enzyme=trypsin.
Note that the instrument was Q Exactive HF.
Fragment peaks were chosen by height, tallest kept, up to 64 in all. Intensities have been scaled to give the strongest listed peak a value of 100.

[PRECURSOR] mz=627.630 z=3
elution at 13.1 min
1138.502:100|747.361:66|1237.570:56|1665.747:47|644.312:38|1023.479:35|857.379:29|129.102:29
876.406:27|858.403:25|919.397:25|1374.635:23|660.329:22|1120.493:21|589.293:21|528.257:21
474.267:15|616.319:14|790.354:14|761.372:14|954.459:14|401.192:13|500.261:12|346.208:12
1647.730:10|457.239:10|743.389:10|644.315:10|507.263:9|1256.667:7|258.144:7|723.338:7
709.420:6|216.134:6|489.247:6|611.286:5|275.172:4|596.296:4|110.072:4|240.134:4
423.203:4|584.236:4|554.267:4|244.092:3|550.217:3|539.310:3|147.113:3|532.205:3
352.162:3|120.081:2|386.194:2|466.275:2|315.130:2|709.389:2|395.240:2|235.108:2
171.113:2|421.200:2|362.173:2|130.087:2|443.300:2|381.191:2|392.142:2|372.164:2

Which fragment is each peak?
immonium H at 110.072; immonium F at 120.081; y(1)-H2O at 129.102; y(1)-NH3 at 130.087; y(1) at 147.113; b(2) at 216.134; YA internal at 235.108; DQ internal at 244.092; y(2)-NH3 at 258.144; y(2) at 275.172; ADQ internal at 315.130; y(3) at 346.208; HVD internal at 352.162; VDF internal at 362.173; YAH internal at 372.164; DFE internal at 392.142; b(8)-NH3++ at 421.200; y(4)-NH3 at 457.239; y(4) at 474.267; b(5)-H2O at 489.247; b(5) at 507.263; y(5) at 589.293; b(11)++ at 611.286; a(6) at 616.319; b(6) at 644.315; y(6) at 660.329; y(13)++ at 723.338; b(7) at 743.389; y(7) at 747.361; b(8) at 858.403; y(8) at 876.406; y(9) at 1023.479; y(10)-H2O at 1120.493; y(10) at 1138.502; y(11) at 1237.570; y(12) at 1374.635; y(15)-H2O at 1647.730; y(15) at 1665.747

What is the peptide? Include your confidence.
SKGYAHVDFESADQAQK [99%]

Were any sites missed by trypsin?
Yes, 1; the enzyme did not cut after K2.

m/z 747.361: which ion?
m/z 747.361 corresponds to y(7), i.e. the last 7 residues (SADQAQK), charge 1+.

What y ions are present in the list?
y1, y2, y3, y4, y5, y6, y7, y8, y9, y10, y11, y12, y13 and y15.